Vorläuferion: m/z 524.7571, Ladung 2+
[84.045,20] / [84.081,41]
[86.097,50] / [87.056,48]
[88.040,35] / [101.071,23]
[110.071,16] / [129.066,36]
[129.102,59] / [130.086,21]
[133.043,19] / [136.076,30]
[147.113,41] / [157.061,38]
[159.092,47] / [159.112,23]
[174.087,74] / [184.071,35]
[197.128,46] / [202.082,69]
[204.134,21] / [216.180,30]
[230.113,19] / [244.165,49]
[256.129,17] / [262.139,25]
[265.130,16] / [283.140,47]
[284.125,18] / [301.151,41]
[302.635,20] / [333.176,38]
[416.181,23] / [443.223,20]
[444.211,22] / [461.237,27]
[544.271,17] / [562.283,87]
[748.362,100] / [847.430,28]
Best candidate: NSVWTQADK, 0.99
PTMs: none
Formula: C45H69N13O16
Share of listed intensity explained: 70%
Backbone bonds with an ion: 7 of 8
Protein match: Gelsolin (EmuJ_000882300, A0A068Y9I0)
Residues: 323-331
Organism: Echinococcus multilocularis
Observed mass: 1047.500 Da
Ions assigned: 147.113 (y1); 262.139 (y2); 333.176 (y3); 461.237 (y4); 562.283 (y5); 748.362 (y6); 847.430 (y7); 202.082 (b2); 301.151 (b3); 129.102 (y1-18); 130.086 (y1-17); 443.223 (y4-18); 444.211 (y4-17); 544.271 (y5-18); 184.071 (b2-18); 283.140 (b3-18); 284.125 (b3-17); 87.056 (a1); 174.087 (a2); 230.113 (internal TQ); 84.045 (Q-17 immonium); 84.081 (K-17 immonium); 88.040 (D immonium); 101.071 (Q immonium); 159.092 (W immonium)

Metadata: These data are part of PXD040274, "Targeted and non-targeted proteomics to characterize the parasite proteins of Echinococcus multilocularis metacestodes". Source organism: Echinococcus multilocularis. Experimental condition: material: metacestode vesicle tissue; method: nanoLC C18, Q Exactive, data-dependent label-free. enzyme=trypsin. The method of fragmentation was HCD.